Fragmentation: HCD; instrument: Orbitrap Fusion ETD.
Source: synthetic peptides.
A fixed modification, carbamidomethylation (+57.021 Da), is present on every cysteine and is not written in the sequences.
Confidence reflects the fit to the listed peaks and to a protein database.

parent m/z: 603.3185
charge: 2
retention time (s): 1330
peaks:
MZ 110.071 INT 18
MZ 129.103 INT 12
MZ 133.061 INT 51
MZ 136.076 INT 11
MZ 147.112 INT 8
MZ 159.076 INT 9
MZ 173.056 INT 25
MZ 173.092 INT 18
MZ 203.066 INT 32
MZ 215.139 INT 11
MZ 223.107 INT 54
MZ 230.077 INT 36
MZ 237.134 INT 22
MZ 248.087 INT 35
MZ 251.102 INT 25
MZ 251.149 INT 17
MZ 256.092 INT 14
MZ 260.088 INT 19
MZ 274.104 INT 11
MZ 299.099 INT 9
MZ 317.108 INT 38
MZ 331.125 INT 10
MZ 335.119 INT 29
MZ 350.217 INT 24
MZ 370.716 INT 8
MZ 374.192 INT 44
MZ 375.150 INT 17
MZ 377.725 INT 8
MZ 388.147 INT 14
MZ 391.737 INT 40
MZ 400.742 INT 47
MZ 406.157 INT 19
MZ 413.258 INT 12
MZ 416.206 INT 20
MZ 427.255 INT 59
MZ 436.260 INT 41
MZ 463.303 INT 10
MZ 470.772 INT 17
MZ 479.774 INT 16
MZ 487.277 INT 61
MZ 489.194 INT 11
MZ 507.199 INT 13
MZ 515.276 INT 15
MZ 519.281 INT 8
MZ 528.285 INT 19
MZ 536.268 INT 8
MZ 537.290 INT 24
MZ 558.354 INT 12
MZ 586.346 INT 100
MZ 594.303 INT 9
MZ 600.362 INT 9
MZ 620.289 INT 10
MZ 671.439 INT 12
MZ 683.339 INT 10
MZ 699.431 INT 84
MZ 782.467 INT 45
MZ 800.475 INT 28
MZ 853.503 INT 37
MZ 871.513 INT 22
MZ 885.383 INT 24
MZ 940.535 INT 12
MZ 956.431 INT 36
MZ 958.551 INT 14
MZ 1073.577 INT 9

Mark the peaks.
{"110.07": "Imm-H", "133.06": "y2", "159.08": "int. AS", "173.06": "int. DG", "173.09": "int. TA", "203.07": "int. SD", "215.14": "int. LT", "230.08": "y3-H2O", "237.13": "b2", "248.09": "y3", "251.15": "int. HL", "256.09": "int. ASD-H2O", "260.09": "int. SDG", "274.10": "int. ASD", "317.11": "y4-H2O", "331.13": "int. ASDG", "335.12": "y4", "350.22": "b6^2", "374.19": "b3", "375.15": "int. TASD", "388.15": "y5-H2O", "391.74": "b7-H2O^2", "400.74": "b7^2", "406.16": "y5", "427.26": "b8-H2O^2", "436.26": "b8^2", "463.30": "int. HLVL", "470.77": "b9-H2O^2", "479.77": "b9^2", "487.28": "b4", "489.19": "y6-H2O", "507.20": "y6", "528.29": "b10-H2O^2", "537.29": "b10^2", "558.35": "a5", "586.35": "b5", "620.29": "y7", "671.44": "a6", "699.43": "b6", "782.47": "b7-H2O", "800.48": "b7", "853.50": "b8-H2O", "871.51": "b8", "940.54": "b9-H2O", "958.55": "b9", "1073.58": "b10"}

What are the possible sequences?
VHHLVLTASDGG
Chance of being right: 99%

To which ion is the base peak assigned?
Peak m/z 586.346 -> b5: the first 5 residues (VHHLV), charge 1+.

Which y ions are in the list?
y2, y3, y4, y5, y6 and y7.

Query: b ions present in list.
b2, b3, b4, b5, b6, b7, b8, b9 and b10.

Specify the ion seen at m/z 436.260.
The peak at m/z 436.260 is assigned to b8^2, which represents the first 8 residues (VHHLVLTA), charge 2+.